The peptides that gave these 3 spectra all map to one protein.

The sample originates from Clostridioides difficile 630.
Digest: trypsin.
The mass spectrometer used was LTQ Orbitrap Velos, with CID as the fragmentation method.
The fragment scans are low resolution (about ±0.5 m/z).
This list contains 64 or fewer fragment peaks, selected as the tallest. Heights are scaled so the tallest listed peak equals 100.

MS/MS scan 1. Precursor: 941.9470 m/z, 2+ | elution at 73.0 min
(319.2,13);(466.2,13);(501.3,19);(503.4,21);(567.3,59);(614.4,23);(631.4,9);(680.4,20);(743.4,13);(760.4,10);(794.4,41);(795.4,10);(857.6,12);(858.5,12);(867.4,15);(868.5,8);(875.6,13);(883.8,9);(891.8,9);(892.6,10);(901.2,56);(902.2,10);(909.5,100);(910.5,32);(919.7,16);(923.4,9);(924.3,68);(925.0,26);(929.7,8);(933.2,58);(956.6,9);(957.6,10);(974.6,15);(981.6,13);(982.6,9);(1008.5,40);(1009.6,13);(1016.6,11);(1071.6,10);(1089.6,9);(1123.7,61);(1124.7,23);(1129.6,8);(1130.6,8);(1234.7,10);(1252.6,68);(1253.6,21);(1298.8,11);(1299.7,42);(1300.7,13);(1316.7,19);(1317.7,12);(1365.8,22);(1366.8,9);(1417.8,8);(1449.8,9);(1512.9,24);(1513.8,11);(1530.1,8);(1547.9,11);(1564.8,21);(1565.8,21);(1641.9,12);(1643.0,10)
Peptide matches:
* QIEFLEDVDNITM(+15.99)SGR	near certain
Annotation:
ion	m/z
y3	319.2
y4	466.2
b4-17	501.3
y5	567.3
b5-17	614.4
b5	631.4
y6	680.4
b6-17	743.4
b6	760.4
y7	794.4
y7 13C	795.4
b7-17	858.5
b7	875.6
y8	909.5
y8 13C	910.5
parent-18^2	933.2
b8-18	956.6
b8-17	957.6
b8	974.6
y9	1008.5
y9 13C	1009.6
b9-18	1071.6
b9	1089.6
y10	1123.7
y10 13C	1124.7
y11-18	1234.7
y11	1252.6
y11 13C	1253.6
b11-18	1298.8
b11-17	1299.7
b11-17 13C	1300.7
b11	1316.7
b11 13C	1317.7
y12	1365.8
y12 13C	1366.8
b12	1417.8
y13	1512.9
y13 13C	1513.8
b13-17	1547.9
b13	1564.8
b13 13C	1565.8
y14	1641.9
y14 13C	1643.0

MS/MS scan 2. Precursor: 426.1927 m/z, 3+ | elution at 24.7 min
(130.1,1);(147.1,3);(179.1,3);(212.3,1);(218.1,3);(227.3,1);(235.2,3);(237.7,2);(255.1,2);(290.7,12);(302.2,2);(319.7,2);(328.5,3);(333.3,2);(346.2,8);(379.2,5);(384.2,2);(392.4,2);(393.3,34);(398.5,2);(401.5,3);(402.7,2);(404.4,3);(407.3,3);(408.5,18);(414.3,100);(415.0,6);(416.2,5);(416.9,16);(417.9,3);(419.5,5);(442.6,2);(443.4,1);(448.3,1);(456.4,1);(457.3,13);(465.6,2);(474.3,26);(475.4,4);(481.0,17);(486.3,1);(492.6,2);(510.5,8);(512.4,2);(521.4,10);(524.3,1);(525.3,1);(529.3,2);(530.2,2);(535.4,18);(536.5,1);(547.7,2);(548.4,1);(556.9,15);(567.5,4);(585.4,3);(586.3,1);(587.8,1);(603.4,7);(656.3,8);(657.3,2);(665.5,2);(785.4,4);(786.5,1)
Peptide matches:
* EFHEMEQQAK	near certain
Annotation:
ion	m/z
y1	147.1
y2	218.1
y3	346.2
b6-18^2	393.3
b3	414.3
b7-18^2 or y4-17	457.3
y4	474.3
y4 13C	475.4
b8-18^2	521.4
b8^2	530.2
b9-18^2	556.9
y5-18	585.4
y5-18 13C	586.3
y5	603.4
b5-18	656.3
b5-18 13C	657.3
b6-18	785.4
b6-18 13C	786.5

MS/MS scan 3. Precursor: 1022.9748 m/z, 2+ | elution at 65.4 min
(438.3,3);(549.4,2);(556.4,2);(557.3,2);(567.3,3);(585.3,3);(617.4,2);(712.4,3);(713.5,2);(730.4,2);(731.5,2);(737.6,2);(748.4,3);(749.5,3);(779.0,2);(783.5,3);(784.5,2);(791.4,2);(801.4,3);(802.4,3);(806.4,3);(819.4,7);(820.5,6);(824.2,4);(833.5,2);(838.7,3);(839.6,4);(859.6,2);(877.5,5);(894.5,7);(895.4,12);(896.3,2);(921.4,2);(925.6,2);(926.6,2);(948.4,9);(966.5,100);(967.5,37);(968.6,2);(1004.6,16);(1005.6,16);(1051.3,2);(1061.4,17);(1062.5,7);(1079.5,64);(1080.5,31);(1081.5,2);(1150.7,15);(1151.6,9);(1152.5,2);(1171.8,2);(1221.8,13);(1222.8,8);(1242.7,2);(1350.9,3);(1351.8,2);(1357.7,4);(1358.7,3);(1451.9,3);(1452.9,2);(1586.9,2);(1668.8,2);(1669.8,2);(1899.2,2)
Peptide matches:
* GEEYDTEAALPTYDIMVK	near certain
Annotation:
ion	m/z
b7-18	806.4
b7	824.2
b8-18	877.5
b8	895.4
b8 13C	896.3
b9-18	948.4
y8 or b9	966.5
b10-18	1061.4
y9 or b10	1079.5
y10	1150.7
y10 13C	1151.6
y11	1221.8
y11 13C	1222.8
y12	1350.9
y12 13C	1351.8
y13	1451.9
y13 13C	1452.9
b15	1668.8
b15 13C	1669.8

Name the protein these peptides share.
Type I restriction enzyme R protein N-terminal domain-containing protein (CD630_14970, Q18C17).

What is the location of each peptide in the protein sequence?
QIEFLEDVDNITMSGR (78-93), GEEYDTEAALPTYDIMVK (109-126), EFHEMEQQAK (127-136).

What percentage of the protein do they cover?
44/158 residues (28%).